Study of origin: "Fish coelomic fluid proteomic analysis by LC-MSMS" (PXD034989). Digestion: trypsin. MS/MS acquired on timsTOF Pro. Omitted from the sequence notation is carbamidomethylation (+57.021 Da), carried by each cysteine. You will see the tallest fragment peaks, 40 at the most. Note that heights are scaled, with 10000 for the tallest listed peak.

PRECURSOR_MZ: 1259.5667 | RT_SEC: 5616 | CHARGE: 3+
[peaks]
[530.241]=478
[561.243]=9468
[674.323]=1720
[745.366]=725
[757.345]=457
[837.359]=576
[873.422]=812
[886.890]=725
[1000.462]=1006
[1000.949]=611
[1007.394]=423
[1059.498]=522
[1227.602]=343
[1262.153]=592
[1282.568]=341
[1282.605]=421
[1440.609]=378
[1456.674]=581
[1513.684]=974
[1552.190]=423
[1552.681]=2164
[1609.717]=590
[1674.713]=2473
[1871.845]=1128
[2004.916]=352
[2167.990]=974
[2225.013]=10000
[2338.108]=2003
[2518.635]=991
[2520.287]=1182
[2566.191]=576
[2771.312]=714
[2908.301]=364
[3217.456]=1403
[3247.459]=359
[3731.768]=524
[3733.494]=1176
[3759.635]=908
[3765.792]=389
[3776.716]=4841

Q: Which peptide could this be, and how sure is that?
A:
1. DSVDITCSEGFDLIGPAQVVCGPDGQWQALPECR - near certain

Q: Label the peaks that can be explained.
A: 530.241: b(5); 561.243: y(4); 674.323: y(5); 745.366: y(6); 757.345: y(13)²⁺; 837.359: y(14)²⁺; 873.422: y(7); 886.890: y(15)²⁺; 1000.462: y(17)²⁺; 1007.394: b(9); 1059.498: y(8); 1456.674: y(12); 1513.684: y(13); 1552.681: b(14); 1609.717: b(15); 1871.845: y(16); 2004.916: b(19); 2167.990: y(19); 2225.013: y(20); 2338.108: y(21); 2566.191: y(23); 3247.459: y(29)

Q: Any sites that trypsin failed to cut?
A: No site was missed.

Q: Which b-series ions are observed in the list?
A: b5, b9, b14, b15 and b19.